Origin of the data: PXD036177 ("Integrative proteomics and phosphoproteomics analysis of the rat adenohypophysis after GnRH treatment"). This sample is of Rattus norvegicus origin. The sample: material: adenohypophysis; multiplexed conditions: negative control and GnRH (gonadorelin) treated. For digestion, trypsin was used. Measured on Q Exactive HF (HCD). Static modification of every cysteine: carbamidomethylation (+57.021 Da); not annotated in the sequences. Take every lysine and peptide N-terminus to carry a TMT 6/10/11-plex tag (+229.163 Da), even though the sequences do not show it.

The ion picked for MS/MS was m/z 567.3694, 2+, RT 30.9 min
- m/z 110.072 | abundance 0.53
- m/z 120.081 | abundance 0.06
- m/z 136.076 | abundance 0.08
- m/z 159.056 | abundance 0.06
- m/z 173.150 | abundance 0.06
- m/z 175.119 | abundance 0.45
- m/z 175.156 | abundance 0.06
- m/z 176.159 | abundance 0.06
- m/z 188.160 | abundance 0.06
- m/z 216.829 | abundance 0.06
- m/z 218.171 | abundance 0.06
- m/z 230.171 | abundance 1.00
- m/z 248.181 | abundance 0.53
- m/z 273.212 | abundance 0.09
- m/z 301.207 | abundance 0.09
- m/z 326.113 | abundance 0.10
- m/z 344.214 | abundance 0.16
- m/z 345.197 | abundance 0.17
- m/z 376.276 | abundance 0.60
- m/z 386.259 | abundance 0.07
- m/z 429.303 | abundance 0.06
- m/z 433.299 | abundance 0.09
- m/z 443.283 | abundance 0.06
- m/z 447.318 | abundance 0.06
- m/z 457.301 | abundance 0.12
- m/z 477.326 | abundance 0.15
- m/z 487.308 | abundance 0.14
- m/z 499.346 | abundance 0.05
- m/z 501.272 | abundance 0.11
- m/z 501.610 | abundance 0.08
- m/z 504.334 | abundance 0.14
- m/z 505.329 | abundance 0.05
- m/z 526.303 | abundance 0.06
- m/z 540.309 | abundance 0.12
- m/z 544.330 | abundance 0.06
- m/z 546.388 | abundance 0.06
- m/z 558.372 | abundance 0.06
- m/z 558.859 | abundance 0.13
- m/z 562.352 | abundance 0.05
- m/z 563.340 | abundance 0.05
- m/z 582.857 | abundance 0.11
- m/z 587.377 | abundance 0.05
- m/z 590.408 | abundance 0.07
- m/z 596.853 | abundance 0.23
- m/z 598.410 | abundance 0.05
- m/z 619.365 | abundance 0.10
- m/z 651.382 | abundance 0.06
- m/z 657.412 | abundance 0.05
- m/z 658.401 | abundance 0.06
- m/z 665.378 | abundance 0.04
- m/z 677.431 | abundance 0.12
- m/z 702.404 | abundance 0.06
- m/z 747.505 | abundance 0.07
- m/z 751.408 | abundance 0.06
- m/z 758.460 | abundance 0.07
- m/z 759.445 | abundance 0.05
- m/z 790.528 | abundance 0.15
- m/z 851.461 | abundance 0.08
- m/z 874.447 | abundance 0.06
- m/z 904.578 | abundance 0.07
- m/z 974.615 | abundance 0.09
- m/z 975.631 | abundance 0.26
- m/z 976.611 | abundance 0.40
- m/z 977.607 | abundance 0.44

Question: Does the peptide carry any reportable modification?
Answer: No.

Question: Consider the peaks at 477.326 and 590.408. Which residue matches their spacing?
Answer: With a residue mass of 113.084, leucine or isoleucine (L/I) matches the gap of 113.082.

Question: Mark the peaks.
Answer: 230.171 is whole tag, 344.214 is b2, 376.276 is y1, 443.283 is b3, 477.326 is y2, 544.330 is b4, 558.372 is prec-H2O^2, 558.859 is prec-NH3^2, 590.408 is y3, 657.412 is b5, 758.460 is b6, 790.528 is y5

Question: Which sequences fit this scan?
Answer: GGVTITK
Probability correct: 95%